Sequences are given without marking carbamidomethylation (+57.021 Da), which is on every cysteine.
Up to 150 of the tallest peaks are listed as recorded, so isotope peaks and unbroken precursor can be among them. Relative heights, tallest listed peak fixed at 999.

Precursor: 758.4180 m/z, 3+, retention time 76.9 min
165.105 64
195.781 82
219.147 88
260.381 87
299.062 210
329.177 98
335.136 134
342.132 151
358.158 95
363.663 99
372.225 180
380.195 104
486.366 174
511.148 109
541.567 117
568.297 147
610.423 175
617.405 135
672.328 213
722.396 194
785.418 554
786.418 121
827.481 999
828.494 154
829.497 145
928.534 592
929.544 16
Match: DNTKVNLIYGNLTPEDILLK 0.90
Modifications: none
Chemical formula: C102H169N25O33
Protein match: NADH-cytochrome b5 reductase 2 (MCR1, Q59M70)
Location: 187-206
Observed mass: 2272.232 Da
Order taken from the database: D1-N6, I8-L12, P14-D16, I17-K20
Peak annotations: 486.37 y4, 827.48 y7, 928.53 y8, 672.33 b6, 785.42 b7, 335.14 int. YGN, 342.13 int. PED, 358.16 int. EDI, 568.30 int. PEDIL, 786.42 b7+i, 929.54 y8+i

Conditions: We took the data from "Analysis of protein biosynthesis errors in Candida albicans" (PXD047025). Origin (species): Candida albicans. Experimental condition: strain: T0; genotype: wild type; material: cells; medium: YPD; time: exponential phase (OD 1.0-1.5). Digest: trypsin. Tandem mass spectra were obtained on Q Exactive.